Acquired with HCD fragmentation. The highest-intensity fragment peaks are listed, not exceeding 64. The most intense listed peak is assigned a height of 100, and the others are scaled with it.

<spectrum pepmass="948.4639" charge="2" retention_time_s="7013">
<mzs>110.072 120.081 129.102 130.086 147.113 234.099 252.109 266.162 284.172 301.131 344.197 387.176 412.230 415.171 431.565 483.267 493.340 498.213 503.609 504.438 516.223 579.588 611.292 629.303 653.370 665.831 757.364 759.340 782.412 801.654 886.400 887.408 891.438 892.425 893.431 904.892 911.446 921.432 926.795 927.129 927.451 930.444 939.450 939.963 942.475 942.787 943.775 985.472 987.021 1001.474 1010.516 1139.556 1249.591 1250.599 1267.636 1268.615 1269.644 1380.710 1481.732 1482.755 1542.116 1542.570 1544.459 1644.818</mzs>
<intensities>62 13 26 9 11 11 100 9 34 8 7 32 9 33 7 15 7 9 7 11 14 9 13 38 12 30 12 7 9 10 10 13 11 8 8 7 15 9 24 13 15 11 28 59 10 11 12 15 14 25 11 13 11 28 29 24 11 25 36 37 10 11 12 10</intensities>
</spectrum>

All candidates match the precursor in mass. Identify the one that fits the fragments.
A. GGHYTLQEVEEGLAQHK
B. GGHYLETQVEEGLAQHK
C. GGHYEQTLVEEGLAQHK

Answer: A
Matches among the b and y ions: 21 for A, 15 for B and 15 for C.

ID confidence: very high
Peak labels: 110.072 = imm(H); 129.102 = y1-H2O; 130.086 = y1-NH3; 147.113 = y1; 234.099 = b3-H2O; 252.109 = b3; 266.162 = y2-H2O; 284.172 = y2; 301.131 = int. HY; 387.176 = a4; 412.230 = y3; 415.171 = b4; 483.267 = y4; 498.213 = b5-H2O; 516.223 = b5; 611.292 = b6-H2O; 629.303 = b6; 653.370 = y6; 757.364 = b7; 782.412 = y7; 886.400 = b8; 891.438 = y15^2; 893.431 = y8-H2O; 911.446 = y8; 939.450 = precursor-H2O^2; 939.963 = precursor-NH3^2; 985.472 = b9; 1010.516 = y9; 1139.556 = y10; 1250.599 = y11-NH3; 1267.636 = y11; 1380.710 = y12; 1481.732 = y13; 1644.818 = y14